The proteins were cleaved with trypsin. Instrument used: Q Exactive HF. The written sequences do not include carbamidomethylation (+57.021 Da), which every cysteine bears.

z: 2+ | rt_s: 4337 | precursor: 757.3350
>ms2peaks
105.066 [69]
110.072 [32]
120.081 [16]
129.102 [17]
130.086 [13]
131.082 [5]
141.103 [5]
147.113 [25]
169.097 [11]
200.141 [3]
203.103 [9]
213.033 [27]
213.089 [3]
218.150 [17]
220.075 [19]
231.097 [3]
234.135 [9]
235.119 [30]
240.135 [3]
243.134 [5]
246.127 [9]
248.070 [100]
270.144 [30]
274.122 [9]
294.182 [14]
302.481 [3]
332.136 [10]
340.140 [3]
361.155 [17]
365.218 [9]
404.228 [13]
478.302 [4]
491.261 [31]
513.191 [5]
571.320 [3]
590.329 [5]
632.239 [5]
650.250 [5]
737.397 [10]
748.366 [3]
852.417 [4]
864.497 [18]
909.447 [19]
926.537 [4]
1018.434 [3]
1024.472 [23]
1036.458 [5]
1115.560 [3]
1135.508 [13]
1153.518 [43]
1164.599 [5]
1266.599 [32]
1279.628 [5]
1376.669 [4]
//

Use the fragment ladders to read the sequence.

For precursor m/z 757.3350 and charge 2+: neutral mass 1512.655 Da.

With water plus a proton (19.018) as the starting point, the y ladder from the C-terminus reads:
y1 147.113: +128.095 = K
y2 218.150: +71.037 = A
y3 404.228: +186.078 = W
y4 491.261: +87.033 = S
y5 590.329: +99.068 = V
y6 737.397: +147.068 = F
y7 852.417: +115.020 = D
y8 909.447: +57.030 = G
y9 1024.472: +115.025 = D
y10 1153.518: +129.046 = E
y11 1266.599: +113.081 = L/I
Difference between MH+ and the last y ion: 247.06 = a gap consistent with C(+57.02) + S

Here is the b series, read from the N-terminus and starting from a proton (1.007):
b2 248.070: +247.063 = a gap consistent with C(+57.02) + S
b3 361.155: +113.085 = L/I

Sequence with mass gaps: (247.063 Da)LEDGDFVSWAK. Any L could be I.

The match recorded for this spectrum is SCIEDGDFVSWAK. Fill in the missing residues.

Gap 247.063 -> SC[Carbamidomethyl] (247.063)
Peptide mass: 1512.655 Da (calculated).

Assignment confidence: 99%
Explained peaks:
120.08,imm(F)
129.10,y1-H2O+
130.09,y1-NH3+
147.11,y1+
200.14,y2-H2O+
218.15,y2+
220.08,a2+
243.13,IE internal
246.13,CI-CO internal
248.07,b2+
274.12,CI internal
361.16,b3+
404.23,y3+
491.26,y4+
590.33,y5+
737.40,y6+
852.42,y7+
909.45,y8+
1024.47,y9+
1135.51,y10-H2O+
1153.52,y10+
1266.60,y11+
Probable co-eluting peptide: HPDANDPFAALAFK [z=2] - b2+ 235.12, y2+ 294.18, y3+ 365.22, y4+ 478.30, b6+ 650.25, y8+ 864.50, y11+ 1164.60, y12+ 1279.63